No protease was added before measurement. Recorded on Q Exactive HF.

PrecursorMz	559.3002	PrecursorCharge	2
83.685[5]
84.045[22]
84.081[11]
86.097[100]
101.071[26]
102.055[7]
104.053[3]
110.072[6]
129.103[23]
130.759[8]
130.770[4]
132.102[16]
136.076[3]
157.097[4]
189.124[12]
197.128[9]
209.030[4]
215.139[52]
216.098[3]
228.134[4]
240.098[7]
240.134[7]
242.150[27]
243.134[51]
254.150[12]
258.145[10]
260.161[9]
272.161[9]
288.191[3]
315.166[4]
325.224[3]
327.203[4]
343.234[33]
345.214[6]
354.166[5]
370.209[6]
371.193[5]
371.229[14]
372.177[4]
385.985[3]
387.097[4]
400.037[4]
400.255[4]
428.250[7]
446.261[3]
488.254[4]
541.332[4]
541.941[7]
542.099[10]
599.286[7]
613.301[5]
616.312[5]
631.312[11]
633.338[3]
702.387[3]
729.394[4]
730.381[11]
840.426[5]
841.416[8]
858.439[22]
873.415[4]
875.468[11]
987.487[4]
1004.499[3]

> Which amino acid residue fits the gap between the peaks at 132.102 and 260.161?
The observed gap, 128.059, agrees with the residue mass of glutamine (Q), 128.059.

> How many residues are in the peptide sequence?
Residue count: 9.

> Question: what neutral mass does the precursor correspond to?
1116.586 Da = 2 × (m/z − 1.00728).

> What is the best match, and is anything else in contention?
LEEKMVQQL [very high, 99%]

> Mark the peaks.
| m/z | ion |
|---|---|
| 84.045 | immonium E-H2O |
| 84.081 | immonium K-NH3 |
| 86.097 | immonium L/I |
| 101.071 | immonium Q |
| 102.055 | immonium E |
| 104.053 | immonium M |
| 132.102 | y1 |
| 215.139 | a2 |
| 228.134 | internal VQ |
| 240.134 | internal EK-H2O |
| 242.150 | y2-H2O |
| 243.134 | b2 |
| 258.145 | internal EK |
| 260.161 | y2 |
| 354.166 | b3-H2O |
| 370.209 | y3-H2O |
| 371.193 | y3-NH3 |
| 372.177 | b3 |
| 488.254 | internal EKMV |
| 613.301 | b5-H2O |
| 631.312 | b5 |
| 702.387 | a6 |
| 729.394 | y6-NH3 |
| 730.381 | b6 |
| 840.426 | b7-H2O |
| 841.416 | b7-NH3 |
| 858.439 | b7 |
| 875.468 | y7 |
| 987.487 | y8-NH3 |

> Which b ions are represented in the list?
b2, b3, b5, b6 and b7.